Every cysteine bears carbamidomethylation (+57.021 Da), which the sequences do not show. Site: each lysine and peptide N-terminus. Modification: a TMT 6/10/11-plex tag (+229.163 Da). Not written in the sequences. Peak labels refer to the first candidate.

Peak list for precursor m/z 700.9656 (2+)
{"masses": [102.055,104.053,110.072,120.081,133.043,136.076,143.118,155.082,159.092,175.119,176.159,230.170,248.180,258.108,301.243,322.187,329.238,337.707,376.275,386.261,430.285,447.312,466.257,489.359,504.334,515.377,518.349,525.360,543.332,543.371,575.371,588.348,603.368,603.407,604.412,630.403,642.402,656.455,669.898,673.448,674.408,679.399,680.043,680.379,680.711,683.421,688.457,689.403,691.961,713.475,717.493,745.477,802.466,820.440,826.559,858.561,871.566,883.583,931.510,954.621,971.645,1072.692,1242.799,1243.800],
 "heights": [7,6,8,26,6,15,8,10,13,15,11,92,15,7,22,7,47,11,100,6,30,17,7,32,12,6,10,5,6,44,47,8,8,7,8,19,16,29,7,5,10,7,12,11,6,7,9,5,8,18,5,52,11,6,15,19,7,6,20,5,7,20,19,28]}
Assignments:
- y(1), 376.28
- y(2), 447.31
- y(3), 518.35
- y(4), 575.37
- y(5), 688.46
- y(6), 745.48
- y(7), 858.56
- y(8), 971.65
- y(9), 1072.69
- b(1), 329.24
- b(2), 430.29
- b(3), 543.37
- b(4), 656.46
- b(5), 713.48
- b(6), 826.56
- b(7), 883.58
- b(8), 954.62
- b(3)-H2O, 525.36
- a(1), 301.24
- a(3), 515.38
- p-H2O^2, 691.96
- tag ion, 230.17
First choice: VTLIGIGAAK 99%
Modifications: only the fixed ones
Chemical formula: C59[13C]8H119N13[15N]2O16
Calculated monoisotopic mass: 1399.9168 Da
Mass error: -0.1 ppm
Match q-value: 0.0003
Cleavage: one end was not made by the enzyme

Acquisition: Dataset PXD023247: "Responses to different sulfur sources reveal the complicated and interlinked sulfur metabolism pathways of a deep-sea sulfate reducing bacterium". Organism(s): Oceanidesulfovibrio marinus. Experimental condition: run type: fraction series; strain: CS1; material: cells. Digest: trypsin. The fragmentation method was HCD, and the measurements were made on Q Exactive Plus.